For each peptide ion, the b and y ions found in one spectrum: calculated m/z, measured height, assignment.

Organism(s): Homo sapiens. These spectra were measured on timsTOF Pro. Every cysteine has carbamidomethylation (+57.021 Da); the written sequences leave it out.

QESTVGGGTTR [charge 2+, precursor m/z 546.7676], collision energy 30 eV
491.26	29 y5
548.28	100 y6
647.35	64 y7
748.39	33 y8
835.43	42 y9
964.47	56 y10

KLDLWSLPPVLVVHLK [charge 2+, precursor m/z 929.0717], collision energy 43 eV
397.26	42 y3
496.32	64 y4
656.38	60 b5
708.48	23 y6
743.41	100 b6
856.49	60 b7
953.55	50 b8
1001.65	66 y9
1201.77	30 y11

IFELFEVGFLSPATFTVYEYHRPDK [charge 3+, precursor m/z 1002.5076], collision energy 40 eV
503.29	36 b4
650.35	43 b5
779.40	74 b6
1064.53	100 y18^2
1178.58	52 y20^2
1307.64	70 y10

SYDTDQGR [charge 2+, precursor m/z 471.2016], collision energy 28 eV
251.10	27 b2
360.20	100 y3
475.23	45 y4
576.27	53 y5
691.30	92 y6
854.36	30 y7

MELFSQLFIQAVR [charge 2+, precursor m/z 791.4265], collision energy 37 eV
261.09	44 b2
345.22	45 y3
374.17	56 b3
521.24	55 b4
586.37	52 y5
608.27	58 b5
733.44	100 y6
736.33	35 b6
846.52	36 y7
849.42	50 b7
974.58	58 y8
996.49	14 b8
1061.61	44 y9
1208.68	46 y10

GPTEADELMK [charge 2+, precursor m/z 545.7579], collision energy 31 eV
385.17	30 b4
391.24	100 y3
520.28	37 y4
571.24	19 b6
635.31	32 y5
700.28	17 b7
706.34	24 y6
835.39	58 y7
936.43	85 y8
944.40	21 b9

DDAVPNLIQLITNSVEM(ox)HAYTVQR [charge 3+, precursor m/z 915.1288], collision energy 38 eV
302.10	72 b3
401.17	100 b4
511.25	85 y8^2
725.35	46 b7
832.91	87 y14^2
838.43	39 b8
889.45	67 y15^2
953.48	61 y16^2
966.49	26 b9
1010.02	51 y17^2
1021.49	41 y8
1172.11	38 y20^2
1450.67	50 y12
1551.72	70 y13

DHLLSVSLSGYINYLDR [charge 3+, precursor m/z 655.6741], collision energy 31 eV
253.09	40 b2
283.65	46 y4^2
366.18	75 b3
403.23	19 y3
476.76	42 b9^2
479.26	51 b4
505.27	47 b10^2
566.29	65 y4
665.36	62 b6
680.34	100 y5
752.39	84 b7
793.42	94 y6
865.48	22 b8
952.51	19 b9
956.48	28 y7
1009.53	27 b10
1013.51	25 y8
1100.54	51 y9
1172.59	26 b11
1213.62	16 y10

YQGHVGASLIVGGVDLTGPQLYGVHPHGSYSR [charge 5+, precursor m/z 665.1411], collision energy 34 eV
486.21	54 b4
512.25	96 y4
513.77	77 b10^2
520.26	68 y9^2
569.27	54 y5
585.28	100 b5
620.33	53 b13^2
630.30	52 y11^2
642.30	60 b6
686.84	55 y12^2
706.33	52 y6
713.34	44 b7
750.87	77 y13^2
799.40	56 y14^2
800.37	89 b8
803.38	85 y7
827.91	60 y15^2
878.43	54 y16^2
913.45	32 b9
940.44	64 y8
992.49	77 y18^2
1026.54	77 b10
1039.51	34 y9
1070.53	38 y20^2
1096.53	36 y10
1182.63	34 b12
1239.65	47 b13
1259.59	43 y11

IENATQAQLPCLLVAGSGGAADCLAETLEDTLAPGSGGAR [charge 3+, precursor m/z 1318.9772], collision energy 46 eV
447.23	72 y5
601.31	69 y7
657.32	100 b6
672.34	55 y8
728.36	70 b7
785.43	60 y9
969.50	73 b9
1001.50	57 y11
1002.47	96 y20^2
1308.63	54 y28^2
1473.72	49 y15

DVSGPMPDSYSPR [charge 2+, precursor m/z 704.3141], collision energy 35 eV
272.17	51 y2
359.20	99 y3
587.25	70 b6
609.30	40 y5
684.30	61 b7
724.33	64 y6
821.38	100 y7
952.42	57 y8
1049.47	35 y9
1106.49	43 y10
1193.53	44 y11

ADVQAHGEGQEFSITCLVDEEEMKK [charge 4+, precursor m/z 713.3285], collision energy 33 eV
406.25	45 y3
485.24	35 b5
635.28	81 b12^2
664.33	47 y5
678.79	100 b13^2
679.32	15 b7
691.32	49 y11^2
747.86	64 y12^2
791.38	74 y13^2
793.38	41 y6
808.36	65 b8
864.91	70 y14^2
908.40	39 y7
993.44	39 b10
1007.47	39 y8
1029.47	29 b19^2
1120.56	38 y9
1356.58	37 b13
1381.63	13 y11
1494.72	32 y12

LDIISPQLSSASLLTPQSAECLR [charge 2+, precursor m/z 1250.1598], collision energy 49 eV
342.20	82 b3
448.23	99 y3
542.32	92 b5
577.28	85 y4
735.35	70 y6
767.43	56 b7
880.51	58 b8
960.46	100 y8
967.55	15 b9
1054.58	53 b10
1061.50	62 y9
1125.61	51 b11
1212.65	6 b12
1325.73	55 b13
1374.70	37 y12
1438.82	16 b14
1539.86	30 b15

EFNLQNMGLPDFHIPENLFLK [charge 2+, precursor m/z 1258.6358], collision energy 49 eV
632.30	65 b5
634.39	42 y5
746.35	100 b6
860.49	17 y7
934.41	33 b8
973.57	38 y8
1047.49	89 b9
1257.70	34 y10
1259.57	30 b11
1469.78	38 y12
1543.70	19 b13